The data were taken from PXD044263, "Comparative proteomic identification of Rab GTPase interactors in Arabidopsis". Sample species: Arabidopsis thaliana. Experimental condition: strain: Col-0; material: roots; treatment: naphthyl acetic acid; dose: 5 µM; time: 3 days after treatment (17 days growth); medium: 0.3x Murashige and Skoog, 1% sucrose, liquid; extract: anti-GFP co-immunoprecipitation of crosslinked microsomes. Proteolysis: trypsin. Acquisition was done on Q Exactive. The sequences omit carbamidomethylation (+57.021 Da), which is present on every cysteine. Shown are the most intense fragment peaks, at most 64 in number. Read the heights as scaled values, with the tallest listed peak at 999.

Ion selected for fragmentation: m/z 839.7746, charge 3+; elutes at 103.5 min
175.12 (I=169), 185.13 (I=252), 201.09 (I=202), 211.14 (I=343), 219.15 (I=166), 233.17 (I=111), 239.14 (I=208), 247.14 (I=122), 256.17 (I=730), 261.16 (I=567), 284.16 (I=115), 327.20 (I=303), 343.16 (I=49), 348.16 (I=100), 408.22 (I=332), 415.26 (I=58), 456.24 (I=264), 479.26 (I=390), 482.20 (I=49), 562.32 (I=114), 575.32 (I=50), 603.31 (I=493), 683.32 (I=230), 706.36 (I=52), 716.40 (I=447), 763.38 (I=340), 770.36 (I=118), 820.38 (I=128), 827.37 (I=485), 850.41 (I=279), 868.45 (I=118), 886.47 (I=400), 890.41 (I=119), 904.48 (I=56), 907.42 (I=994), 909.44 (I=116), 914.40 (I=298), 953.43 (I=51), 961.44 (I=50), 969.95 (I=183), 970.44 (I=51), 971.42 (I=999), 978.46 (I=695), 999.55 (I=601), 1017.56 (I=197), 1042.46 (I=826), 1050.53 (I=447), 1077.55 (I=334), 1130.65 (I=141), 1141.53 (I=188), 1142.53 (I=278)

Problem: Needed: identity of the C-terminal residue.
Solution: Lysine (K).

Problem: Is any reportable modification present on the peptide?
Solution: Yes. Modification entry: oxidation on M21.

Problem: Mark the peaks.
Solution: int AL at 185.13 | int AE at 201.09 | int FV-CO at 219.15 | int FV at 247.14 | b_3+ at 256.17 | y_2+ at 261.16 | b_4+ at 327.20 | int AEF at 348.16 | y_3+ at 408.22 | int ISTL at 415.26 | b_5+ at 456.24 | y_4+ at 479.26 | b_6+ at 603.31 | y_6+ at 683.32 | y_7-CH4SO+ at 706.36 | b_7+ at 716.40 | y_7+ at 770.36 | y_8+ at 827.37 | y_9-CH4SO+ at 850.41 | b_9-H2O+ at 886.47 | b_9+ at 904.48 | y_10-CH4SO+ at 907.42 | y_9+ at 914.40 | y_10-H2O+ at 953.43 | y_10+ at 971.42 | y_11-CH4SO+ at 978.46 | b_10-H2O+ at 999.55 | b_10+ at 1017.56 | y_11+ at 1042.46 | b_11+ at 1130.65 | y_12+ at 1141.53

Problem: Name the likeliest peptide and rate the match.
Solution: AALAEFISTLIFVVAGSGSGM[+15.9949]AFNK
P(correct): 99%

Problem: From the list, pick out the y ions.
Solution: y2, y3, y4, y6, y7, y8, y9, y10, y11 and y12.